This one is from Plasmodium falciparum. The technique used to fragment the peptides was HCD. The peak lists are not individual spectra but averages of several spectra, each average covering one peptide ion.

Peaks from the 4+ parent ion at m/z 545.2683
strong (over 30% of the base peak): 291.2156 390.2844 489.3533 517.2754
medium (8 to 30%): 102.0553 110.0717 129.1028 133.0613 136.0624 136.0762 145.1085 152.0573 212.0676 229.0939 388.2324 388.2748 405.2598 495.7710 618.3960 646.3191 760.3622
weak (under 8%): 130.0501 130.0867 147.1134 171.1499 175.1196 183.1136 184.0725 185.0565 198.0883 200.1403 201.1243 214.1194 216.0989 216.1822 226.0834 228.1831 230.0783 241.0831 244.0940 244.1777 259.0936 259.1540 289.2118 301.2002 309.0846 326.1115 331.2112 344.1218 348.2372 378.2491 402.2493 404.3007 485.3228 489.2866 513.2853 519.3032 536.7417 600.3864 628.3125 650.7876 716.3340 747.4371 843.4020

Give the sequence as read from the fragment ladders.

For precursor m/z 545.2683 and charge 4+: neutral mass 2177.044 Da.

y series read C-terminus first; origin at water plus a proton (19.018):
y1 291.2156: +272.1978 = K(+144.10)
y2 390.2844: +99.0688 = V
y3 489.3533: +99.0689 = V
y4 618.3960: +129.0427 = E
y5 747.4371: +129.0411 = E
Gap between the last y ion and the whole peptide (MH+): 1430.61 = a gap, left open

b ladder from the N-terminus, baseline proton = 1.007:
b1 244.1777: +243.1704 = V with the terminal +144.10
b2 331.2112: +87.0335 = S
b3 388.2324: +57.0212 = G
b4 517.2754: +129.0430 = E
b5 646.3191: +129.0437 = E
b6 760.3622: +114.0431 = N

Between the cleavages of b 760.3622 and y 747.4371, by the precursor mass: 671.26 = a gap, left open

Sequence with mass gaps: (+144.10)-VSGEEN(671.26 Da)EEVVK(+144.10).

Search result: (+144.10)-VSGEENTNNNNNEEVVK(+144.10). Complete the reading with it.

671.26 = TNNNNN (calculated 671.262)
The peptide's calculated mass is 2177.044 Da.

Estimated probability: 99%
Annotation: y1+ = 291.22, y2+ = 390.28, y3+ = 489.35, y4+ = 618.40, y5+ = 747.44, b1+ = 244.18, b2+ = 331.21, b3+ = 388.23, b4+ = 517.28, b5+ = 646.32, b6+ = 760.36, y4-H2O+ = 600.39, b5-H2O+ = 628.31, b7-H2O+ = 843.40, a1+ = 216.18, a4+ = 489.29, int(NT-H2O) = 198.09, int(NT) = 216.10, int(EN-H2O) = 226.08, int(NN) = 229.09, int(EE-H2O) = 241.08, int(EN) = 244.09, int(EE) = 259.09, immonium E = 102.06, intact tag = 145.11